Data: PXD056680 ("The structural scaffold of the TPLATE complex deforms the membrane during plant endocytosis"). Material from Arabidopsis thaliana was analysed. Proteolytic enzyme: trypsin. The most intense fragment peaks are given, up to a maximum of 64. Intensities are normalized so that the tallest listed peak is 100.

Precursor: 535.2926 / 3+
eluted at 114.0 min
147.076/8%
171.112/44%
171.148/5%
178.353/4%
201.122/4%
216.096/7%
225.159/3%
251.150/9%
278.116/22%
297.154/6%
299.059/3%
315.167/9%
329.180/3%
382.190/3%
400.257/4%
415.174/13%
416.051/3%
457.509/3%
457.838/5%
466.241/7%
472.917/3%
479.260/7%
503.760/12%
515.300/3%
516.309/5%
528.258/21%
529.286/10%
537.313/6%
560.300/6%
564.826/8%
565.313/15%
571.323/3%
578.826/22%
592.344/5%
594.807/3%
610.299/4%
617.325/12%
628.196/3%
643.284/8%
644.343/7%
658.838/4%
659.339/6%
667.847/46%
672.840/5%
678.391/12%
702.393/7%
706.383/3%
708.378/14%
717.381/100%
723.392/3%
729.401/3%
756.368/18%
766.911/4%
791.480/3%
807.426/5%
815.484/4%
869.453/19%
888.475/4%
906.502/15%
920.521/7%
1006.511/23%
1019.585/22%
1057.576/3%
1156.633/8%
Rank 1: AVVTNLHLLDLHMQ
Conf.: firm, 99%
Error: +0.5 ppm; Bond coverage: 13 of 13; Cleavage: one end was not made by the enzyme; Stretches of unproven order: none
Fragment assignments:
y1	147.076
b2	171.112
internal VT	201.122
internal TN	216.096
internal LH	251.150
y2	278.116
internal VTN-H2O	297.154
internal VTN	315.167
internal TNL	329.180
internal LHM	382.190
y3	415.174
internal TNLH	466.241
internal HLLD	479.260
y8^2	503.760
y4	528.258
precursor-H2O^3	529.286
y9^2	560.300
y10^2	617.325
y5	643.284
y11-H2O^2	658.838
y11-NH3^2	659.339
y11^2	667.847
y12-H2O^2	708.378
y12^2	717.381
b13^2	729.401
y6	756.368
y13^2	766.911
y7	869.453
y8	1006.511